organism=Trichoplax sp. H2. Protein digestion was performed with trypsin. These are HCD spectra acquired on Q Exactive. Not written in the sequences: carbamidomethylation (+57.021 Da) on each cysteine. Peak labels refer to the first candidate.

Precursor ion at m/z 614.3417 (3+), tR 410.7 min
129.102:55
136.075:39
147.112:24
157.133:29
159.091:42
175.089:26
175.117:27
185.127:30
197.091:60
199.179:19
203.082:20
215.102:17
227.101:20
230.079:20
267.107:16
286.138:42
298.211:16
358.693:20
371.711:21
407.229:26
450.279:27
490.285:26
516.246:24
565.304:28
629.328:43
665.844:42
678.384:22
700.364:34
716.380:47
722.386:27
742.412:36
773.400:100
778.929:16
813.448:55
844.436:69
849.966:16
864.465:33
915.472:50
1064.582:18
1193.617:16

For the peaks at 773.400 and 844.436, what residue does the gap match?
The gap comes to 71.036. The residue that fits is alanine (A), residue mass 71.037.

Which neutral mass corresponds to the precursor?
With 1.00728 as the proton mass, (m/z − 1.00728) × 3 = 1840.003 Da.

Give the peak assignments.
129.102 [y1-H2O+] | 147.112 [y1+] | 157.133 [internal AI-CO] | 175.089 [a2+] | 185.127 [internal AI] | 203.082 [b2+] | 227.101 [internal PE] | 298.211 [internal AIL] | 358.693 [y6++] | 490.285 [y4+] | 516.246 [b5+] | 629.328 [b6+] | 716.380 [y6+] | 742.412 [b7+] | 773.400 [y7+] | 813.448 [b8+] | 844.436 [y8+] | 915.472 [y9+]

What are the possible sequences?
MAEAILLAIAAGPETLEK
Match confidence: 99%

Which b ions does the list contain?
b2, b5, b6, b7 and b8.